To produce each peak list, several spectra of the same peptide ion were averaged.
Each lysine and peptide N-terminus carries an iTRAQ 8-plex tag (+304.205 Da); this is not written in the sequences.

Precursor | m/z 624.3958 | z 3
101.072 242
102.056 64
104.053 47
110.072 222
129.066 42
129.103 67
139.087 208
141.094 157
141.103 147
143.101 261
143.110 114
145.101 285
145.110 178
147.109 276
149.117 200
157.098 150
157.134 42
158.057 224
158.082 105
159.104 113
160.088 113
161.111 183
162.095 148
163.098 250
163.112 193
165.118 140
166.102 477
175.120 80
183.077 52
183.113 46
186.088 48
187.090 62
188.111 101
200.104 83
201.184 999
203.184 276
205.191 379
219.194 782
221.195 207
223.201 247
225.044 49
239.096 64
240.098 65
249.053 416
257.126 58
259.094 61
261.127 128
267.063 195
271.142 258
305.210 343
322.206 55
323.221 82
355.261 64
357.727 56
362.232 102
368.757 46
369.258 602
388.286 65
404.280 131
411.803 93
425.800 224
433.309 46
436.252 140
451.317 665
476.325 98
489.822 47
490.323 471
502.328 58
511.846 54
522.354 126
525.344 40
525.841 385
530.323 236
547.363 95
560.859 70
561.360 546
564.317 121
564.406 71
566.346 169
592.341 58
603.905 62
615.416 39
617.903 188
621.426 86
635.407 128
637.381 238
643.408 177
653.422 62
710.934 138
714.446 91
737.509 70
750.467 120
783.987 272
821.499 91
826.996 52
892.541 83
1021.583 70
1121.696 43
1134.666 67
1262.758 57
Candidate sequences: {"KIEAALADK": 0.99}
Formula: C63[13C]21H147N20[15N]3O23; Cleavages seen: 8 of 8; Taxon: Escherichia coli; Order not shown by the fragments: none
Explained peaks: 102.056 (Imm-E), 305.210 (cleaved tag), 369.258 (b1^2+), 425.800 (b2^2+), 433.309 (y1-18), 451.317 (y1), 490.323 (b3^2+), 525.841 (b4^2+), 561.360 (b5^2+), 566.346 (y2), 617.903 (b6^2+), 637.381 (y3), 653.422 (b7^2+), 710.934 (b8^2+), 737.509 (b1), 750.467 (y4), 821.499 (y5), 892.541 (y6), 1021.583 (y7), 1134.666 (y8)

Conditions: Origin (species): Escherichia coli. Method used for fragmentation: HCD.